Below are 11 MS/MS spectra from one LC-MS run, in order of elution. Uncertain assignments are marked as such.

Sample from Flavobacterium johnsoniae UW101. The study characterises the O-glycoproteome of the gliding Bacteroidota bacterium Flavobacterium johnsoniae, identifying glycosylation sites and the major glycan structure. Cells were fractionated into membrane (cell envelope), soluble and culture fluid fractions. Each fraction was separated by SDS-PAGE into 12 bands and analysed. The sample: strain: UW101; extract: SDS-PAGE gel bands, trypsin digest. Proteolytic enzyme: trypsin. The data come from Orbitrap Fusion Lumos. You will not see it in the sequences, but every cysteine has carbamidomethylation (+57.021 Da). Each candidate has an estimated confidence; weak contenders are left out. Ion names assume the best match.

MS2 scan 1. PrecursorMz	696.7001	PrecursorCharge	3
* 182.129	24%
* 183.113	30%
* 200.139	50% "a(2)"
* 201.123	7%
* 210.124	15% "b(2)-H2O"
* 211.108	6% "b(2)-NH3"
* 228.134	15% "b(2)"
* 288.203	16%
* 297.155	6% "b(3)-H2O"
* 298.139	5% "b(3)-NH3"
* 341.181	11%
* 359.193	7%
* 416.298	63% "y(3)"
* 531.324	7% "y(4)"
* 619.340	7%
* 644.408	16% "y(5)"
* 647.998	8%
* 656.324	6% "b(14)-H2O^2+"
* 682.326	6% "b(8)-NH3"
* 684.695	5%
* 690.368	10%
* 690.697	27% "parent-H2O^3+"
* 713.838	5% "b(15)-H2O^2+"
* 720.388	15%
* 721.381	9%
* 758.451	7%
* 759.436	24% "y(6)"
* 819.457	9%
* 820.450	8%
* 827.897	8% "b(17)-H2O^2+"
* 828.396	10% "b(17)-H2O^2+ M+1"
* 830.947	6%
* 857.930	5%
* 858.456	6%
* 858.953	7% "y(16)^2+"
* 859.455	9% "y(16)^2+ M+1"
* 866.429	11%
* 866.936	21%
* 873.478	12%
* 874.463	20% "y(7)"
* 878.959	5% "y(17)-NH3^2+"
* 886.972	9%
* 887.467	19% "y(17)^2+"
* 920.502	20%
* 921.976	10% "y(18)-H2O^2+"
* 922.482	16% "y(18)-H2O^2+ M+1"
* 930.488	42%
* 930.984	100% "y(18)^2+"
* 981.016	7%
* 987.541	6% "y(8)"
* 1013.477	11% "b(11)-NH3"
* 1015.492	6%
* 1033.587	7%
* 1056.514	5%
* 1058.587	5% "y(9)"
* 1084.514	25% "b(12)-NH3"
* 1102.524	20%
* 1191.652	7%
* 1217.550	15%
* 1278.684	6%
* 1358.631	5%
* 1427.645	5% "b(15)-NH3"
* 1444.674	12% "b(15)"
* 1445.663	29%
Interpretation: QVSGGGGRPSFAIDN(+0.98)LDIRK
Conf.: almost certain
Mods: deamidation on N15

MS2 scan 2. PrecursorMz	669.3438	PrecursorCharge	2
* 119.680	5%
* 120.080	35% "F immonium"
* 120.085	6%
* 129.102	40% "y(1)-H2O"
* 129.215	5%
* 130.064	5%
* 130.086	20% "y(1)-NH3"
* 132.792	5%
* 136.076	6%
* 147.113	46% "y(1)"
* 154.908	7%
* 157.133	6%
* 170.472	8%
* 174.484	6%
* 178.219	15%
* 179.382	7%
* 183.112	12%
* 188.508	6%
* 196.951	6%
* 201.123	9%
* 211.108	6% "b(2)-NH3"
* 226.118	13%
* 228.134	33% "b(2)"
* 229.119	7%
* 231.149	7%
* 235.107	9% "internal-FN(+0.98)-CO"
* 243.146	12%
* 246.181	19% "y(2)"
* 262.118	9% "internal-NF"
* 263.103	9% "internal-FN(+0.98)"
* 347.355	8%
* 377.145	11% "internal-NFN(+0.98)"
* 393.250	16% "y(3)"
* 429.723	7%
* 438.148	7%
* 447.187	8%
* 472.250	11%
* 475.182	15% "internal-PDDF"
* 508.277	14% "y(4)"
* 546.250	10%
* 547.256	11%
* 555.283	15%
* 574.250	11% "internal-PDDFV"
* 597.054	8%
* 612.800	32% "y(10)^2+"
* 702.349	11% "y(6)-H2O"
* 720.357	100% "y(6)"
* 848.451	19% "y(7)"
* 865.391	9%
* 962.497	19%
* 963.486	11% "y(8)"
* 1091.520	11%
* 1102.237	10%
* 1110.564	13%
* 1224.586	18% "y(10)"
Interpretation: LNFN(+0.98)KPDDFVK
Conf.: about even
Not ruled out: LN(+0.98)FNKPDDFVK [less likely]; LNFNKPDDFVK selected as M+1 [less likely]

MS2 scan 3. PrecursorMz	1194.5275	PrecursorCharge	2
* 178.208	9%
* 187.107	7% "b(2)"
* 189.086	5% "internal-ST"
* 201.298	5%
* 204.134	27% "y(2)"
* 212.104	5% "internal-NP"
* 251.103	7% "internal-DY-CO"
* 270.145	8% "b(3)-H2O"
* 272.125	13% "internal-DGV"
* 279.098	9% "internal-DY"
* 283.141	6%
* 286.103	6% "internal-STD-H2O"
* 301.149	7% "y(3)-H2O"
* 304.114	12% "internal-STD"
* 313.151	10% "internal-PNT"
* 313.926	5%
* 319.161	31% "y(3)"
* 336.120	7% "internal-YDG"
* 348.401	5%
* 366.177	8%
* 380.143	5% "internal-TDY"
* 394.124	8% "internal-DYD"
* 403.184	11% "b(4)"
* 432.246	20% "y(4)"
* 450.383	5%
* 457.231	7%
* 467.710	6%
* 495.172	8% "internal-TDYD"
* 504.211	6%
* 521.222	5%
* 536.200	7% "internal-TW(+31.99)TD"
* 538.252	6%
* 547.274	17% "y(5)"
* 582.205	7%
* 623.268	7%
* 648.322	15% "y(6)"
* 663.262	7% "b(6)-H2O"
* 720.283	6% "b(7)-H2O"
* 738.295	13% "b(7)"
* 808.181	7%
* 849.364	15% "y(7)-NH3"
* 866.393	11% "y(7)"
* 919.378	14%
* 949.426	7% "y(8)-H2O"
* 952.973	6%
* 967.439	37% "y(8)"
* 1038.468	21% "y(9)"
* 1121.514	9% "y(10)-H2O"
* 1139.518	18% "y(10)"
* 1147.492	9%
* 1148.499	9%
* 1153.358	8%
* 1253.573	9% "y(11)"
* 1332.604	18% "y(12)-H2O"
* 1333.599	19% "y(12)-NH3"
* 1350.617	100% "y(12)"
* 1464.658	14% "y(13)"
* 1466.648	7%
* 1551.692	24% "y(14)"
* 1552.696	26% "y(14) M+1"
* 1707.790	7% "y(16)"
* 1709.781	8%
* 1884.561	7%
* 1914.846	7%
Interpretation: VSTDYDGVSNPNTATW(+31.99)TDIDGK
Conf.: highly likely
Mods: dioxidation on W16

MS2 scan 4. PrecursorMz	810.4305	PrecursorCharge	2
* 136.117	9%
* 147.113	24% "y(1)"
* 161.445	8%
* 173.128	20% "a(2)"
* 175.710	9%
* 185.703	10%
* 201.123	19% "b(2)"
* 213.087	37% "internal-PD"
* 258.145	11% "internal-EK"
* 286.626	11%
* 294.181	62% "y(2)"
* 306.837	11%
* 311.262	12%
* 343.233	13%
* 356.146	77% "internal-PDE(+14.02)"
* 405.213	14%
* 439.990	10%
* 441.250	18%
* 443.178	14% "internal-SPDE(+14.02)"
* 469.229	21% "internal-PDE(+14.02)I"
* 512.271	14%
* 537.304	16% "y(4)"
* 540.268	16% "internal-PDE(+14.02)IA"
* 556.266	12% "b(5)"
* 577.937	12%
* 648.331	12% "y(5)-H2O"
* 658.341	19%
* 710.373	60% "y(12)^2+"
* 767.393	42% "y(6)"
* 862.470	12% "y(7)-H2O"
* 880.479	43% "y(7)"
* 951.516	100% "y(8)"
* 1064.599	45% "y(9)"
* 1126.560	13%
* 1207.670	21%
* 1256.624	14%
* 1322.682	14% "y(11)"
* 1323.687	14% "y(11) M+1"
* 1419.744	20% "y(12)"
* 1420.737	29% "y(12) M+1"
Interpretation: LSPDE(+14.02)IALTEKDFK
Conf.: highly likely
Mods: methylation on E5

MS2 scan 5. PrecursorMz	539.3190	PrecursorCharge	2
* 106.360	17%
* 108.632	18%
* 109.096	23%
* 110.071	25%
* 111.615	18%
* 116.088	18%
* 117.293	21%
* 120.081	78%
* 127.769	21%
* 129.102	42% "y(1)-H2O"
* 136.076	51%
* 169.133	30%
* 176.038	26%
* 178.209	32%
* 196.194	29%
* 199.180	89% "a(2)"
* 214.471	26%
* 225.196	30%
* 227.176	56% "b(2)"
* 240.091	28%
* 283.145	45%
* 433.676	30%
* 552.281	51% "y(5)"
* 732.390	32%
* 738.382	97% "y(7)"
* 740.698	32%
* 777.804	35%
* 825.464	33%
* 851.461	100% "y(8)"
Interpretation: ILISVGGW(+3.99)TK
Conf.: less likely

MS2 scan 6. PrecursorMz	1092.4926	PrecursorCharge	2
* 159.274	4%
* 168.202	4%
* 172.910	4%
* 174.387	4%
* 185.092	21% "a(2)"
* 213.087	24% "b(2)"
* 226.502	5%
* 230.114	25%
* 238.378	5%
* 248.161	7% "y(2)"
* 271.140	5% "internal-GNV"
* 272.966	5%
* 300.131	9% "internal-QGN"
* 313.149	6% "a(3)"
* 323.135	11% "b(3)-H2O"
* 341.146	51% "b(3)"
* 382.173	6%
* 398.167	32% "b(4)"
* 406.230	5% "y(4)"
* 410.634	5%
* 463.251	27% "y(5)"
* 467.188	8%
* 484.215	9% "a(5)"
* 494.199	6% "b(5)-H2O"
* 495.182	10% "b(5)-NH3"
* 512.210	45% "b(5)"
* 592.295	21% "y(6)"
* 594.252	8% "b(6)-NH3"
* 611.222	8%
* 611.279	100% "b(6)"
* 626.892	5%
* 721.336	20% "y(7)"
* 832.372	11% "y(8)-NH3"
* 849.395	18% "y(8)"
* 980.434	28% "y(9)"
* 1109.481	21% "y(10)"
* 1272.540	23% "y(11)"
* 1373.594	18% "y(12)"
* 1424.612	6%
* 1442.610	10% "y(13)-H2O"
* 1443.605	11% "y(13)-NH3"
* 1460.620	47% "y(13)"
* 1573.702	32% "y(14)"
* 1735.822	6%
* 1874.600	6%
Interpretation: (+26.02)-DAQGNVLSTYEMQEEGGTTK
Conf.: highly likely
Mods: an acetaldehyde adduct on the N-terminus

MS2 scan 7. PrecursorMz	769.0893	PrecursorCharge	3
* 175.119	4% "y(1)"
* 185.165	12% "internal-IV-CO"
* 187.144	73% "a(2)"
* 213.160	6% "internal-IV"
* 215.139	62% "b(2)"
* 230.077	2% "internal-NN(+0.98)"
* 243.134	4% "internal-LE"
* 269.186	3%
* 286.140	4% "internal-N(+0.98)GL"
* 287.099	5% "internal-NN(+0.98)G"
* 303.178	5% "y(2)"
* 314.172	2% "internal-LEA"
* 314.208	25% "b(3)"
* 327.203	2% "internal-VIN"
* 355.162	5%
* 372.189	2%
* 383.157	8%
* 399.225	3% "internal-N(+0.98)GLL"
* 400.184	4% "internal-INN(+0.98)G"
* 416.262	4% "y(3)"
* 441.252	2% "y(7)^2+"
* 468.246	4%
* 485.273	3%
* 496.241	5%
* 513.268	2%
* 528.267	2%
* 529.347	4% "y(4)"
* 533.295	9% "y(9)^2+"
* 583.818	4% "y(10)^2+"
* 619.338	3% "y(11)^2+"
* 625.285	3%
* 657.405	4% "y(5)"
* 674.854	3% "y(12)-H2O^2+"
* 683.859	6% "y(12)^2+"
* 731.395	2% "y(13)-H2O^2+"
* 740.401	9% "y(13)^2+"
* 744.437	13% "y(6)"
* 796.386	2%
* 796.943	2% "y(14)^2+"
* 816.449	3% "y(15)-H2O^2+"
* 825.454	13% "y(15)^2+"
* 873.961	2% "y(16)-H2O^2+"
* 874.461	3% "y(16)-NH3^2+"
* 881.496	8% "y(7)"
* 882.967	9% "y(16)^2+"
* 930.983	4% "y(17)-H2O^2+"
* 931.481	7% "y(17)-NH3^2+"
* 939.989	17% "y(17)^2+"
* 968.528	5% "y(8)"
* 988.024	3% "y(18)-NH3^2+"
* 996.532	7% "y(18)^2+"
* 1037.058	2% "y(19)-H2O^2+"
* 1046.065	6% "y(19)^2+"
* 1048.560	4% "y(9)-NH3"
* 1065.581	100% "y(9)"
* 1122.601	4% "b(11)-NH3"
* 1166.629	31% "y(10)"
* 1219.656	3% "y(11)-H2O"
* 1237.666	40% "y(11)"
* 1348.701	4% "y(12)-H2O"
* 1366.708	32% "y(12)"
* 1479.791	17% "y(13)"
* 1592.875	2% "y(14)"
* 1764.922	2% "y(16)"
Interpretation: TIVINN(+0.98)GLLEATPSHSQLIQR
Conf.: almost certain
Mods: deamidation on N6

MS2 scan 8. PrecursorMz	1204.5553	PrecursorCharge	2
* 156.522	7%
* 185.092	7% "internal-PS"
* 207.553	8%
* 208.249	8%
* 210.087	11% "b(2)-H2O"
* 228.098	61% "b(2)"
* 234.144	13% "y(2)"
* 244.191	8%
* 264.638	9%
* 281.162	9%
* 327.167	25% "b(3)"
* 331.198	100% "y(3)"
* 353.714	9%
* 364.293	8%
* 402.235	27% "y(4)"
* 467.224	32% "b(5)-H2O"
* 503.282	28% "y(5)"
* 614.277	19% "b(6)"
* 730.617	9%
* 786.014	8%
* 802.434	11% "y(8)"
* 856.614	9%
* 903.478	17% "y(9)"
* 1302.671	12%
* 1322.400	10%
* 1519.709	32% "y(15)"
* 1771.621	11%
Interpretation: (+42.01)-ANVSAEFQGCVNDATGEITAPSK
Conf.: highly likely
Mods: acetylation on the N-terminus

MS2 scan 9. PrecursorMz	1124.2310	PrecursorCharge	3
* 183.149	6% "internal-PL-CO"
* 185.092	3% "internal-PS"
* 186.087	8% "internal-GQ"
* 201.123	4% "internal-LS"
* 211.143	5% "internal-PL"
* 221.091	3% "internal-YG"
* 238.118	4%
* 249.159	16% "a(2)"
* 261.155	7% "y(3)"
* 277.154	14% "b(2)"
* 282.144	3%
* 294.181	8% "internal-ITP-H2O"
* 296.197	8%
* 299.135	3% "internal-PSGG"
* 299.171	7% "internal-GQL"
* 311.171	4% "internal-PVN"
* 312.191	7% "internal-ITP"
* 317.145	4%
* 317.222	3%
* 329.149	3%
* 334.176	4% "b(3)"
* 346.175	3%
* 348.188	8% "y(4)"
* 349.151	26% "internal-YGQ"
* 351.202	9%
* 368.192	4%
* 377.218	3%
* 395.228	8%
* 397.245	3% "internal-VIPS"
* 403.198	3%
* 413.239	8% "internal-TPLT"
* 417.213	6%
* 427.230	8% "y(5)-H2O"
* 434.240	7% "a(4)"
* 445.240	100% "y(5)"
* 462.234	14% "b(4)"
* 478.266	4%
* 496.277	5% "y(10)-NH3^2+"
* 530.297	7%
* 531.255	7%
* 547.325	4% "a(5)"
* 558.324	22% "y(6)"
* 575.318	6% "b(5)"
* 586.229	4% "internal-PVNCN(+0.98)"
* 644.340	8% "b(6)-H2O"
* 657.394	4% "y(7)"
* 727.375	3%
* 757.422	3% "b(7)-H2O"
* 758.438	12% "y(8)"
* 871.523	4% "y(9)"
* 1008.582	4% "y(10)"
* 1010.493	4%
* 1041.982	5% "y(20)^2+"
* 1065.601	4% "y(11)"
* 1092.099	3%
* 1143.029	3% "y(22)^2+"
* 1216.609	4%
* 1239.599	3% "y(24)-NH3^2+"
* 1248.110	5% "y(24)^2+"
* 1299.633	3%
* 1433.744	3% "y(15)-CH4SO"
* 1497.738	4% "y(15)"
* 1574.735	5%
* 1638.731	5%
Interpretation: IYGQLSITPLTTPVNCN(+0.98)GM(+15.99)NNGHITVIPSGGK
Conf.: more likely than not
Not ruled out: IYGQLSITPLTTPVN(+0.98)CNGM(+15.99)NNGHITVIPSGGK [less likely]; IYGQLSITPLTTPVNCNGM(+15.99)NN(+0.98)GHITVIPSGGK [less likely]
These differ only in where the modification sits.

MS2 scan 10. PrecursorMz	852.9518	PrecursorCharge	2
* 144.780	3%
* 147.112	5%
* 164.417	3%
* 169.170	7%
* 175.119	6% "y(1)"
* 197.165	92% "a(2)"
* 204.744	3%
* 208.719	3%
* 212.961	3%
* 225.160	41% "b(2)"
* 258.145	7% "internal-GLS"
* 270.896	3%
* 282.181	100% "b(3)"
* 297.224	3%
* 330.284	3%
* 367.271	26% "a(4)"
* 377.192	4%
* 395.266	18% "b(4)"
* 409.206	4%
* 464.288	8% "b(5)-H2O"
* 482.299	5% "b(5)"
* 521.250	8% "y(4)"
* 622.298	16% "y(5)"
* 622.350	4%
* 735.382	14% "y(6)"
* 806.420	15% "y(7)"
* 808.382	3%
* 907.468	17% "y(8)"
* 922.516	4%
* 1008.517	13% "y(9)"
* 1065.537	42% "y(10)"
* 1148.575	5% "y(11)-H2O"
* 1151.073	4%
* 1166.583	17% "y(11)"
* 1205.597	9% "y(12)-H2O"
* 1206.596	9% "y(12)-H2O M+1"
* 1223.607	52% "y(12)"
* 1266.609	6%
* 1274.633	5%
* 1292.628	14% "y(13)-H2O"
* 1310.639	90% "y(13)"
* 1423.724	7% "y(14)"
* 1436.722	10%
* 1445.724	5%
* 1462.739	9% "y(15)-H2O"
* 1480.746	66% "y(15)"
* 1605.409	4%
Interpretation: (+26.02)-VVGLSGTGTTALTTNMR
Conf.: more likely than not

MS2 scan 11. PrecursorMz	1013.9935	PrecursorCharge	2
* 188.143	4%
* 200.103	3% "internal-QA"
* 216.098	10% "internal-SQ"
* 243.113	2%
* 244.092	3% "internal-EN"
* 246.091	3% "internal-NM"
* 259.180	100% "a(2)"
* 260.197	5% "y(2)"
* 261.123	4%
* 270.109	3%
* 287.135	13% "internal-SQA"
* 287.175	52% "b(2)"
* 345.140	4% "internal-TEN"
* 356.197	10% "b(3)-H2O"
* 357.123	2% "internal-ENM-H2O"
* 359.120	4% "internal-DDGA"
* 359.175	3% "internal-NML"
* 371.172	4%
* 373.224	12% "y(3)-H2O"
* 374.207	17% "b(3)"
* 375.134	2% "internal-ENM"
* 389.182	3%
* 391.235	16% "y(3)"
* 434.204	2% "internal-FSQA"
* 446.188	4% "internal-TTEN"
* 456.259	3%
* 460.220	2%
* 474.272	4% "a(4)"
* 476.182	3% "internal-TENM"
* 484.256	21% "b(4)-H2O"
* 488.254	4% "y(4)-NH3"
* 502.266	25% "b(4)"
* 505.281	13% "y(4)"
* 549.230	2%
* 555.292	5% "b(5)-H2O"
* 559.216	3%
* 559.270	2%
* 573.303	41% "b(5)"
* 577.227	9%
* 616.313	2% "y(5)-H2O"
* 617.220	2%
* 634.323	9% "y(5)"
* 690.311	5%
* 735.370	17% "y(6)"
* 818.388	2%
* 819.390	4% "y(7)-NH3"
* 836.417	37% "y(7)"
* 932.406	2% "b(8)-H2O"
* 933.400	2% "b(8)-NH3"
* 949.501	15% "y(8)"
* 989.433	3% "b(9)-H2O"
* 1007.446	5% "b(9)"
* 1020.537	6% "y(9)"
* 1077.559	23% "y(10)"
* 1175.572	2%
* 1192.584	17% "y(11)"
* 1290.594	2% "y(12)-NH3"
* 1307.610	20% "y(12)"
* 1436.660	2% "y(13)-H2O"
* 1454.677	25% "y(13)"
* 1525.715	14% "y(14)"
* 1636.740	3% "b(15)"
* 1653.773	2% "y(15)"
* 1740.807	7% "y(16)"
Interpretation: (+26.02)-LFSQAFDDGAITTENMLK
Conf.: highly likely
Mods: an acetaldehyde adduct on the N-terminus